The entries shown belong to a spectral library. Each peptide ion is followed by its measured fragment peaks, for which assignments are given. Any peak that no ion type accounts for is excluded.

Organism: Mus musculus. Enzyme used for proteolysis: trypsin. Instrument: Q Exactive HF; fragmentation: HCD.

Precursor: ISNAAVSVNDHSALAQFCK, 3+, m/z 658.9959
120.081=0.34 "Imm-F" | 129.102=0.59 "y1-H2O" | 130.086=0.40 "y1-NH3" | 147.113=0.73 "y1" | 173.128=0.52 "a2" |
201.124=0.45 "b2" | 250.122=0.26 "y2" | 257.124=0.27 "int. NAA" | 258.146=0.28 "int. AVS" | 273.118=0.42 "int. SNA" |
344.156=0.40 "int. SNAA" | 397.189=0.28 "y3" | 596.285=0.36 "y5" | 666.819=0.27 "y12++" | 710.339=1.00 "y13++" |
759.868=0.52 "y14++" | 795.389=0.60 "y15++" | 867.432=0.30 "y8" | 1004.494=0.27 "y9" | 1233.561=0.39 "y11" |
1419.671=0.33 "y13"
Confidence in the match: secure

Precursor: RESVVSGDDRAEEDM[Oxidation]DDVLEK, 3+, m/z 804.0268
129.102=0.12 "y1-H2O" | 130.086=0.11 "y1-NH3" | 147.113=0.26 "y1" | 258.143=0.12 "y2-H2O" | 276.154=0.18 "y2" |
373.185=0.05 "b3" | 389.237=0.08 "y3" | 488.306=0.10 "y4" | 603.328=0.06 "y5" | 651.306=0.09 "b12++" |
715.826=0.05 "b13++" | 758.834=0.12 "y13-CH4SO++" | 773.345=0.22 "b14++" | 782.694=1.00 "precursor-CH4SO+++" | 790.830=0.17 "y13++" |
798.020=0.11 "precursor-H2O+++" | 798.358=0.21 "precursor-NH3+++" | 830.396=0.31 "b8" | 904.365=0.13 "b16++" | 961.883=0.43 "b17++" |
1011.410=0.17 "b18++" | 1067.948=0.15 "b19++" | 1132.473=0.09 "b20++" | 1132.973=0.17 "b20++ isotope"
Confidence in the match: secure